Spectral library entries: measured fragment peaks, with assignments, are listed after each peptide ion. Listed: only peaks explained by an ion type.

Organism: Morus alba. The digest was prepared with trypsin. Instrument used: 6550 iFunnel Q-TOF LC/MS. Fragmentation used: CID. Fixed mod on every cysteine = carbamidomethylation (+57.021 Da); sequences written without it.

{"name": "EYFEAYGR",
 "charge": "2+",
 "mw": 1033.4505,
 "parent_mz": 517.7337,
 "m_z": [120.079,136.076,175.119,265.115,275.105,362.672,371.672,395.199,422.171,466.242,551.206,595.279,742.352],
 "rel": [100.0,22.4,10.7,24.3,13.9,14.1,8.0,48.0,9.9,47.1,13.2,41.2,48.3],
 "ion": ["immonium F","immonium Y","y1","a2","b2-H2O","y6-H2O++","y6++","y3","b3-H2O","y4","b4-H2O","y5","y6"]}
Confidence: confident

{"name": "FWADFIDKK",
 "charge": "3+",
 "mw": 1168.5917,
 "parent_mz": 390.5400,
 "m_z": [84.081,86.095,120.080,138.109,159.091,244.128,257.199,275.205,306.159,325.697,334.150,376.184,384.861,418.727,491.215,503.258,503.323,511.769,650.387],
 "rel": [4.8,24.4,100.0,8.3,24.3,8.7,4.4,15.8,15.3,12.9,15.4,2.9,6.5,48.8,6.2,3.7,5.7,28.5,5.4],
 "ion": ["immonium K-NH3","immonium L/I","immonium F","y2++","immonium W","internal DK","y2-H2O","y2","a2","y5++","b2","internal DFI","parent-NH3+++","y7++","internal DFID","y8-NH3++","y4","y8++","y5"]}
Confidence: probable

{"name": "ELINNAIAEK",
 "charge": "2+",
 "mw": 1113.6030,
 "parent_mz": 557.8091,
 "m_z": [86.096,215.139,228.135,243.133,258.146,276.151,347.192,380.197,428.229,436.752,460.277,531.323,549.297,566.289,637.332,645.351,759.401,768.417,855.463,872.486],
 "rel": [100.0,49.6,8.2,60.4,6.6,8.4,50.5,18.4,13.9,12.1,10.3,15.4,20.5,8.3,28.3,11.7,62.5,8.3,6.1,31.7],
 "ion": ["immonium L/I","a2","internal IN","b2","y2-H2O","y2","y3","y7++","y8-NH3++","y8++","y4","y5","parent-NH3++","b5-H2O","b6-H2O","y6","y7","b7","y8-NH3","y8"]}
Confidence: confident

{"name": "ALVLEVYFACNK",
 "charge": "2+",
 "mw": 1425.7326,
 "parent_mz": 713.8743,
 "m_z": [72.079,86.097,147.113,157.134,185.129,185.166,213.157,243.132,284.194,311.138,397.280,421.184,492.225,625.386,639.290,788.471,802.348,901.414,1030.466,1143.533],
 "rel": [41.8,96.1,17.3,14.7,100.0,11.6,16.5,13.0,56.8,15.0,20.5,21.0,18.5,13.4,21.7,10.9,28.7,21.6,47.9,32.2],
 "ion": ["immonium V","immonium L/I","y1","a2","b2","internal LV-CO","internal LV","internal LE","b3","internal YF","b4","y3","y4","b6","y5","b7","y6","y7","y8","y9"]}
Confidence: confident

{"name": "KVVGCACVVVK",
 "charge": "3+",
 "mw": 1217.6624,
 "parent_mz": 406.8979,
 "m_z": [72.081,84.081,101.106,129.101,147.113,155.114,246.179,302.673,327.231,345.247,388.177,430.211,444.318,496.249,544.281,604.340,615.331,675.388,775.357,874.416],
 "rel": [91.8,46.3,20.9,98.2,94.9,19.8,68.8,64.5,25.8,23.2,45.0,19.9,100.0,20.9,59.6,85.3,62.4,42.8,23.4,21.4],
 "ion": ["immonium V","immonium K-NH3","a1","y1-H2O","y1","b3-H2O++","y2","y5++","b3","y3","b7++","internal ACVV","y4","y9++","b5","y5","b6","y6","b7","b8"]}
Confidence: confident